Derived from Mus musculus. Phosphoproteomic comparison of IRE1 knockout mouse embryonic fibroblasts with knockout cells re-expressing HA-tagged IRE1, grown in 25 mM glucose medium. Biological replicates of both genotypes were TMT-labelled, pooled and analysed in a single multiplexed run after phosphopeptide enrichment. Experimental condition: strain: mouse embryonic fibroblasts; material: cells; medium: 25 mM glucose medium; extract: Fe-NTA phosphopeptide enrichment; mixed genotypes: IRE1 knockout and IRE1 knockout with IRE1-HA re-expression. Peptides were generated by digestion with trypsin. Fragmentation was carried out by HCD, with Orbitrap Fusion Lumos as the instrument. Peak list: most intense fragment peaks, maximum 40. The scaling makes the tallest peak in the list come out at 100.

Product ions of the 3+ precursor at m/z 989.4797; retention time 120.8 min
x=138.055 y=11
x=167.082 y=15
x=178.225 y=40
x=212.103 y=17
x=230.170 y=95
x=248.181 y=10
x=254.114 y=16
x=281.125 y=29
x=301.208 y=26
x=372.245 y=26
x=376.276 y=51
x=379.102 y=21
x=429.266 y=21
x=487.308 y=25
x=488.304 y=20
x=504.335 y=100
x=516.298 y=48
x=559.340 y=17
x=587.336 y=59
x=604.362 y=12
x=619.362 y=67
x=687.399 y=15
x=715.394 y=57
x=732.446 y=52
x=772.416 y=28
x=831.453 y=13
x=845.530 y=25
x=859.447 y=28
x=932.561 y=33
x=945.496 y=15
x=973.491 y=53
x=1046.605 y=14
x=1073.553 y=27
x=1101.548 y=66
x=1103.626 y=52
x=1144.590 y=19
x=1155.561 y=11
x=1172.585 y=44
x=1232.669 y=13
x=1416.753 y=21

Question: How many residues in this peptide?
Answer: Its length is 25 residues.

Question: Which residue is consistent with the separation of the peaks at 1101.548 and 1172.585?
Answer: The interval measures 71.037 and matches alanine (A), residue mass 71.037.

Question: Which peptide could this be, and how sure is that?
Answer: (+229.16)-AAGSAQGSNQAPNS(+79.97)PSEGNSLLDQK(+229.16), 0.98

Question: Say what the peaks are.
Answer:
y2 504.335
cleaved tag 230.170
y3 619.362
b10 1101.548
b5 587.336
b6 715.394
b9 973.491
y8 1103.626
y4 732.446
y1 376.276
b4 516.298
b11 1172.585
y6 932.561
b7 772.416
b8 859.447
a10 1073.553
b2 372.245
b1 301.208
y2-NH3 487.308
y5 845.530
internal PNS(+79.97) 379.102
b3 429.266
y11 1416.753
a4 488.304
a11 1144.590
internal PN 212.103
a5 559.340
a6 687.399
a9 945.496
y7 1046.605
y9 1232.669
a8 831.453
b11-NH3 1155.561

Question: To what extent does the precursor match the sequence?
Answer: The calculated m/z equals 989.4801; accordingly, the error equals -0.4 ppm.

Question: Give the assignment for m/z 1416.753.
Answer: For m/z 1416.753, the assignment is y11: the last 11 residues (PSEGNSLLDQK), charge 1+.

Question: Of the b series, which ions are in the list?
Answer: b1, b2, b3, b4, b5, b6, b7, b8, b9, b10 and b11.

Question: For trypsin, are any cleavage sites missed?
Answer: No.